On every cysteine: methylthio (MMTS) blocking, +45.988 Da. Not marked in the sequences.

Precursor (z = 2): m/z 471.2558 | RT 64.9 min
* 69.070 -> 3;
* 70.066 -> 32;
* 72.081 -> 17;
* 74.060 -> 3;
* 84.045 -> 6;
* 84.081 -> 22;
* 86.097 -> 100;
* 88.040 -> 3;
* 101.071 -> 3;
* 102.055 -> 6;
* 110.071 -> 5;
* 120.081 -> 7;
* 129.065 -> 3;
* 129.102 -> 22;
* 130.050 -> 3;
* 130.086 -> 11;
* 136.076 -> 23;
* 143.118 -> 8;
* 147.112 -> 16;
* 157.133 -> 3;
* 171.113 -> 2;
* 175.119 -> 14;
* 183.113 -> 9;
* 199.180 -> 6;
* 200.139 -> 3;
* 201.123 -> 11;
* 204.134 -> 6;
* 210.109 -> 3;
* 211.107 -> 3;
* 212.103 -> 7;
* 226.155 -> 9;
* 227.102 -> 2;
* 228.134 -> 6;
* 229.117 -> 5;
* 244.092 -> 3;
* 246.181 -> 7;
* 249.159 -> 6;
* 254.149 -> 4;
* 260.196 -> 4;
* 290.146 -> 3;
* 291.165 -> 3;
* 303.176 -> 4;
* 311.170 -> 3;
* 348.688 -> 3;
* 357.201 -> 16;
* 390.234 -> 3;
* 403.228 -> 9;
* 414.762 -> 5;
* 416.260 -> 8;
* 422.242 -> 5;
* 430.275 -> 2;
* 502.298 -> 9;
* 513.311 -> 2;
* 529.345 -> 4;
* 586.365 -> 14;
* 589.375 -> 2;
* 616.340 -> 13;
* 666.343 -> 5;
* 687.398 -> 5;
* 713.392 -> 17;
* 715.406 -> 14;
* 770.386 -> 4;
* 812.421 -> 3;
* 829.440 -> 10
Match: LDPNVIDR
P(correct): 99%
Mods: none; Mass error: -0.8 ppm; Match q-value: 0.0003; Source protein: Replication factor C subunit 1 (RFC1, P38630); Order not shown by the fragments: L1-D2
Assignments:
* 69.070 -> 3 = unassigned;
* 70.066 -> 32 = imm P;
* 72.081 -> 17 = imm V;
* 74.060 -> 3 = unassigned;
* 84.045 -> 6 = unassigned;
* 84.081 -> 22 = unassigned;
* 86.097 -> 100 = imm L/I;
* 88.040 -> 3 = imm D;
* 101.071 -> 3 = unassigned;
* 102.055 -> 6 = unassigned;
* 110.071 -> 5 = unassigned;
* 120.081 -> 7 = unassigned;
* 129.065 -> 3 = unassigned;
* 129.102 -> 22 = unassigned;
* 130.050 -> 3 = unassigned;
* 130.086 -> 11 = unassigned;
* 136.076 -> 23 = unassigned;
* 143.118 -> 8 = unassigned;
* 147.112 -> 16 = unassigned;
* 157.133 -> 3 = unassigned;
* 171.113 -> 2 = unassigned;
* 175.119 -> 14 = y1;
* 183.113 -> 9 = unassigned;
* 199.180 -> 6 = unassigned;
* 200.139 -> 3 = unassigned;
* 201.123 -> 11 = a2;
* 204.134 -> 6 = unassigned;
* 210.109 -> 3 = unassigned;
* 211.107 -> 3 = b2-H2O;
* 212.103 -> 7 = internal PN;
* 226.155 -> 9 = unassigned;
* 227.102 -> 2 = unassigned;
* 228.134 -> 6 = unassigned;
* 229.117 -> 5 = b2;
* 244.092 -> 3 = unassigned;
* 246.181 -> 7 = unassigned;
* 249.159 -> 6 = unassigned;
* 254.149 -> 4 = unassigned;
* 260.196 -> 4 = unassigned;
* 290.146 -> 3 = y2;
* 291.165 -> 3 = unassigned;
* 303.176 -> 4 = unassigned;
* 311.170 -> 3 = internal PNV;
* 348.688 -> 3 = y6-NH3++;
* 357.201 -> 16 = y6++;
* 390.234 -> 3 = unassigned;
* 403.228 -> 9 = y3;
* 414.762 -> 5 = unassigned;
* 416.260 -> 8 = unassigned;
* 422.242 -> 5 = unassigned;
* 430.275 -> 2 = unassigned;
* 502.298 -> 9 = y4;
* 513.311 -> 2 = unassigned;
* 529.345 -> 4 = unassigned;
* 586.365 -> 14 = unassigned;
* 589.375 -> 2 = unassigned;
* 616.340 -> 13 = y5;
* 666.343 -> 5 = unassigned;
* 687.398 -> 5 = unassigned;
* 713.392 -> 17 = y6;
* 715.406 -> 14 = unassigned;
* 770.386 -> 4 = unassigned;
* 812.421 -> 3 = unassigned;
* 829.440 -> 10 = unassigned

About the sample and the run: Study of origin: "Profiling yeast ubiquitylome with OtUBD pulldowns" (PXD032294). Source organism: Saccharomyces cerevisiae. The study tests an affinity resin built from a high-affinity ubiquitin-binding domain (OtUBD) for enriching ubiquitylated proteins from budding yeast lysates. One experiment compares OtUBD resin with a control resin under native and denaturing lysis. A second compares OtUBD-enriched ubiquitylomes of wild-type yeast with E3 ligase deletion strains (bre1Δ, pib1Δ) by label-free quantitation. Sample conditions: material: whole cell lysate, affinity pulldown eluate; medium: YPD; time: mid-exponential phase. Peptides were generated by digestion with trypsin. Instrument: Q Exactive.